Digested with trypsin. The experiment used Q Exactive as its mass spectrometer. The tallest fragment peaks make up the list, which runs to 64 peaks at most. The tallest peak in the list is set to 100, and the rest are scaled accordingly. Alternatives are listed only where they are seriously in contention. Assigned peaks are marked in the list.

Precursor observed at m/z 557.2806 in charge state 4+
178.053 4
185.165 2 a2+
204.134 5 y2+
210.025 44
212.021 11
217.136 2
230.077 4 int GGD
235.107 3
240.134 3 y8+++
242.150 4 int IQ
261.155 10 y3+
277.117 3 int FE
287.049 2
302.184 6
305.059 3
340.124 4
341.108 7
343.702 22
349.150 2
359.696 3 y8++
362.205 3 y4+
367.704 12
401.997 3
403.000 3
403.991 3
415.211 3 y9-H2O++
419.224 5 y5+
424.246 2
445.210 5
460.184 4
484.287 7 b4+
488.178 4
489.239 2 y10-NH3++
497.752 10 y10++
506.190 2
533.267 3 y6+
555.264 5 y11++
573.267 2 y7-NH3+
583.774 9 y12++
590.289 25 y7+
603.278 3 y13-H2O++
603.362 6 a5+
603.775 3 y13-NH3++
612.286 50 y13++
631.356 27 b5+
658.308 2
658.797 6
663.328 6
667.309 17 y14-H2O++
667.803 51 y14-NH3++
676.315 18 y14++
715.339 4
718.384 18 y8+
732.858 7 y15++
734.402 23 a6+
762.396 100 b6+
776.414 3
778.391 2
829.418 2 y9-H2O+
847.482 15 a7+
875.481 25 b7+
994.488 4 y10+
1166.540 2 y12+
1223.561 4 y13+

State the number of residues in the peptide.
Its length is 21 residues.

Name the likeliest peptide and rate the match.
VIRDFMIQGGDFEKGNGTGGK
P(correct): 99%